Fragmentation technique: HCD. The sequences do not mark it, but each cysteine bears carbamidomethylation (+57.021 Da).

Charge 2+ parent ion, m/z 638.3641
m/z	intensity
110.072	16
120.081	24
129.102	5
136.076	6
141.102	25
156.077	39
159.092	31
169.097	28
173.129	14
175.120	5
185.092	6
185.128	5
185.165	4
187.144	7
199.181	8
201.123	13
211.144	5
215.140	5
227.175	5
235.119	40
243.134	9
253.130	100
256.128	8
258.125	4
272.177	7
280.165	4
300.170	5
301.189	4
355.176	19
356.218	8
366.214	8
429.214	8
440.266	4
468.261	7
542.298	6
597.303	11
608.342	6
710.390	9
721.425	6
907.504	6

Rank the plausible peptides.
LSPAWLELLPH (0.99)

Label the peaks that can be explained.
253.130 (y2), 235.119 (y2-H2O), 156.077 (y1), 159.092 (immonium W), 169.097 (int. PA), 141.102 (int. PA-CO), 355.176 (int. PAW), 110.072 (immonium H), 173.129 (a2), 201.123 (b2), 597.303 (int. PAWLE), 243.134 (int. LE), 710.390 (int. PAWLEL), 356.218 (int. LEL), 429.214 (int. WLE), 366.214 (y3), 199.181 (int. LL-CO), 256.128 (int. SPA), 272.177 (int. WL-CO), 468.261 (int. PAWL), 608.342 (y5), 721.425 (y6), 542.298 (int. WLEL), 907.504 (y7), 185.092 (int. SP), 300.170 (int. WL), 215.140 (int. LE-CO), 227.175 (int. LL), 211.144 (int. LP), 258.125 (int. AW), 280.165 (b3-H2O)

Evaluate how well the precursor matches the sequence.
Computed m/z 638.3584, giving +8.9 ppm error.